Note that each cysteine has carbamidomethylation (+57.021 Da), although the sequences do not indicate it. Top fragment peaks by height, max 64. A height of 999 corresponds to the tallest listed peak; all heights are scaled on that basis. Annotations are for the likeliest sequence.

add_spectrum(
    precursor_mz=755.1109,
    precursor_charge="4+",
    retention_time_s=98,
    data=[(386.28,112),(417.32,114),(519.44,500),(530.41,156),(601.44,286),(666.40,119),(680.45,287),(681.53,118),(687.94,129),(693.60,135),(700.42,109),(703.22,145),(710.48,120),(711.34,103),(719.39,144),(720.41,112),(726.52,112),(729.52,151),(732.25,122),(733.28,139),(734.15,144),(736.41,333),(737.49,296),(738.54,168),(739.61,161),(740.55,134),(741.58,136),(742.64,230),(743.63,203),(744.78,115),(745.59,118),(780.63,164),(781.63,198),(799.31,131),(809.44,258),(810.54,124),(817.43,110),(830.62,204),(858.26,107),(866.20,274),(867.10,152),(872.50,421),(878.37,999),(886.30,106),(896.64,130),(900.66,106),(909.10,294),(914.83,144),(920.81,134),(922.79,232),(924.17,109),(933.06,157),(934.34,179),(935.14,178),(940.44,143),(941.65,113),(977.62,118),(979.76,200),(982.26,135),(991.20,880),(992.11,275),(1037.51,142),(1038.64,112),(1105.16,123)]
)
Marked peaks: {"b3+ or y4-H2O+": 386.28, "y9++": 519.44, "y6+": 680.45, "y6+ M+1": 681.53, "y7+": 809.44, "y7+ M+1": 810.54, "y25+++": 878.37, "y16++": 909.10, "b18++": 934.34, "y8+": 940.44, "b19++": 991.20, "y9+": 1037.51, "y9+ M+1": 1038.64, "b21++": 1105.16}
Top hit: AWQPGGAGTDFLTEAHLDLPMEFESIGK
ID confidence: 90%
Error: -4.4 ppm; Share of listed intensity explained: 34%; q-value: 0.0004; Neutral mass: 3016.414 Da; Order not fixed by the main ion series: A1-Q3, P4-L12, T13-D18, F23-K28

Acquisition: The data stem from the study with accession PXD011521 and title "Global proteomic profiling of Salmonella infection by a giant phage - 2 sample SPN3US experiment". enzyme=trypsin. The measurements were made on LTQ Orbitrap Velos. Expect fragment mass errors of up to 0.5 m/z.